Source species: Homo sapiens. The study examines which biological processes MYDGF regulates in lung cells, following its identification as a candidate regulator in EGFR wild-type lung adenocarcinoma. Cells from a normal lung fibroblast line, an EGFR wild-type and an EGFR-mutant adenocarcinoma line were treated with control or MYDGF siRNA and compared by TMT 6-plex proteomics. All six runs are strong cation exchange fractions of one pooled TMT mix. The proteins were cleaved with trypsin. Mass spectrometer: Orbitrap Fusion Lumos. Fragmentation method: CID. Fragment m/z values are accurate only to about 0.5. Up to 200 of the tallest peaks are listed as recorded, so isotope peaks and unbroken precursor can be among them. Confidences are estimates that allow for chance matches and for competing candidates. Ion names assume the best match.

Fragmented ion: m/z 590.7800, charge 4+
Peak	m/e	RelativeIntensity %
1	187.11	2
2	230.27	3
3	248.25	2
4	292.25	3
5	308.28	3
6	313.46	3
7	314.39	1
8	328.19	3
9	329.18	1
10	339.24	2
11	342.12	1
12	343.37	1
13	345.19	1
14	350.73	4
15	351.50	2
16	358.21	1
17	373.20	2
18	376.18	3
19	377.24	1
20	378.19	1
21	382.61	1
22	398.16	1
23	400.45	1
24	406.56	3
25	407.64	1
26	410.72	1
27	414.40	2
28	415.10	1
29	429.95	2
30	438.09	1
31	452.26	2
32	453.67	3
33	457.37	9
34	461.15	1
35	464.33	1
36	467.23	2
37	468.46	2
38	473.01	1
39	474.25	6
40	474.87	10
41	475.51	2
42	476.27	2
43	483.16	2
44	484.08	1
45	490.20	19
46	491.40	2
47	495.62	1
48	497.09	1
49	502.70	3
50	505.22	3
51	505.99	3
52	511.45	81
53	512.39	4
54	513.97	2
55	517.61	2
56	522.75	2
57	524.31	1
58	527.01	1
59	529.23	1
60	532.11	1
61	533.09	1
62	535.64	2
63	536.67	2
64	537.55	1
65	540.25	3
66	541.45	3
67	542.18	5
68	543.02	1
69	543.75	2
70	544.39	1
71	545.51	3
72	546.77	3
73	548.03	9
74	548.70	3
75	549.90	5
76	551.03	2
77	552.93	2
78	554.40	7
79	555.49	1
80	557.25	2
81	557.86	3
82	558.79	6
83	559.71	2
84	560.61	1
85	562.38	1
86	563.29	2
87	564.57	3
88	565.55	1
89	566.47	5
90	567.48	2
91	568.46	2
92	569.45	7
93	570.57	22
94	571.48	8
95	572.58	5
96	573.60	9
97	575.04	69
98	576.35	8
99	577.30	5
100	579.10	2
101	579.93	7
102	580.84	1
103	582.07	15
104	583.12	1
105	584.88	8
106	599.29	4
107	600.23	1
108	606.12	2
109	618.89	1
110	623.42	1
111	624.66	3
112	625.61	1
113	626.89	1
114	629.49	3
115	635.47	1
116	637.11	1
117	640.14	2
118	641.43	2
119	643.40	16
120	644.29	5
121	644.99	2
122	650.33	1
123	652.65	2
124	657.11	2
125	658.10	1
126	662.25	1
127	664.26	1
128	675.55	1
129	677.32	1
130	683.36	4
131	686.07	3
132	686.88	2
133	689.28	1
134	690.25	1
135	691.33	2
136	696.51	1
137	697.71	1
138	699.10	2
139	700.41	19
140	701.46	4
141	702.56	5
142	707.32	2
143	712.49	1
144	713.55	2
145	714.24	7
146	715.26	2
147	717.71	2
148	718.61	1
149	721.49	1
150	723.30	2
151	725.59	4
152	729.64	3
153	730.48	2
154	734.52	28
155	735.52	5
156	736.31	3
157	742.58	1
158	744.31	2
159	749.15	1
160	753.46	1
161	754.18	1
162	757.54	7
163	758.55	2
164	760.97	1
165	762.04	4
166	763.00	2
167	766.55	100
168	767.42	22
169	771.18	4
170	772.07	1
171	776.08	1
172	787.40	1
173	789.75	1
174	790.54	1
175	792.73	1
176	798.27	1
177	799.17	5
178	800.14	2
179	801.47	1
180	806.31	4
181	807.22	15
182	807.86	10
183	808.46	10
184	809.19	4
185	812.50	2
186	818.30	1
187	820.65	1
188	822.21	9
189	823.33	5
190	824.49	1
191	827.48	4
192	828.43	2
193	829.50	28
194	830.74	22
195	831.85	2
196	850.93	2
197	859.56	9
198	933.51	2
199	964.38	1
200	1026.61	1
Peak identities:
* 457.37 = b2
* 511.45 = y11 3+
* 573.60 = y13 3+
* 599.29 = y4
* 600.23 = y4 M+1
* 643.40 = b3
* 700.41 = b4
* 701.46 = b4 M+1
* 714.24 = y5
* 715.26 = y5 M+1
* 766.55 = y11 2+
* 827.48 = y6
* 828.43 = y6 M+1
* 829.50 = b5
* 859.56 = y13 2+
Potential peptides:
1) [+229.1629]-LNWGEPM[+15.9949]HWHLDM[+15.9949]YNR	99%
Error: +3.4 ppm
Neutral mass: 2359.091 Da